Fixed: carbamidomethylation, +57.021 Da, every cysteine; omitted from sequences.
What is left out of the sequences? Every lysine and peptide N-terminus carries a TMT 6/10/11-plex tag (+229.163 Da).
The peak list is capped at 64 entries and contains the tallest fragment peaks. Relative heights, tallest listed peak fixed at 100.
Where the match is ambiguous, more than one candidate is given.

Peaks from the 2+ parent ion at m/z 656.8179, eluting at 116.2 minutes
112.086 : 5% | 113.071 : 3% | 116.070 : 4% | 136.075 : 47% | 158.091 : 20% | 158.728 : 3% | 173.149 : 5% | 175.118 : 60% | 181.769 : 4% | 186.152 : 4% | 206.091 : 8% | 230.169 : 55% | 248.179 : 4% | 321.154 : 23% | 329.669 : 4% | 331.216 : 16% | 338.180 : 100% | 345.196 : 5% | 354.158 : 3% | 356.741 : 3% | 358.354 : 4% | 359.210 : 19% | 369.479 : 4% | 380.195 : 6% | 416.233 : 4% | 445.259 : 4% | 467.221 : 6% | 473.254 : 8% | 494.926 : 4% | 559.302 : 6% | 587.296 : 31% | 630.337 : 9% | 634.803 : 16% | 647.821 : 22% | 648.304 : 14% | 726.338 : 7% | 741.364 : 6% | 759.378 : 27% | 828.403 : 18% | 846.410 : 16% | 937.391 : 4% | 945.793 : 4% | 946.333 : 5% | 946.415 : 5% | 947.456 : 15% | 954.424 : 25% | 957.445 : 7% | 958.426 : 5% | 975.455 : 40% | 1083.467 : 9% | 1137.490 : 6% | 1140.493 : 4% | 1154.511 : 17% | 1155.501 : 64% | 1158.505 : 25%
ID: ENNATSEYR
Certainty: near certain, 99%
Modifications: only the fixed ones | Elemental formula: C51[13C]4H86N15[15N]O21 | Theoretical neutral mass: 1311.6258 Da | From protein: Dynein axonemal light chain 1 (LC1, Q9XHH2) | Precursor neutral mass: 1311.621 Da | Order not fixed by the main ion series: A4-T5
Explained peaks: y1 175.118 | y2 338.180 | y3 467.221 | y6 726.338 | y8 954.424 | b1 359.210 | b2 473.254 | b3 587.296 | b5 759.378 | b6 846.410 | b7 975.455 | y1-NH3 158.091 | y2-NH3 321.154 | y8-NH3 937.391 | b5-H2O 741.364 | b6-H2O 828.403 | b7-H2O 957.445 | b7-NH3 958.426 | a1 331.216 | a2 445.259 | a3 559.302 | a7 947.456 | parent-NH3^2+ 648.304 | imm R-NH3 112.086 | imm Y 136.075 | intact tag 230.169

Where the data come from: Origin (species): Chlamydomonas reinhardtii. Flagella proteins separated by SDS-PAGE, in-gel trypsin digestion, TMT 6-plex labelling, high-pH reversed-phase fractionation (8 fractions) or Fe-NTA phosphopeptide enrichment; nanoLC C18 on Q Exactive Plus or Orbitrap Fusion. The sample: method: TMT 6-plex, Q Exactive Plus. The protein sample was treated with trypsin for digestion. Precursors were fragmented using HCD.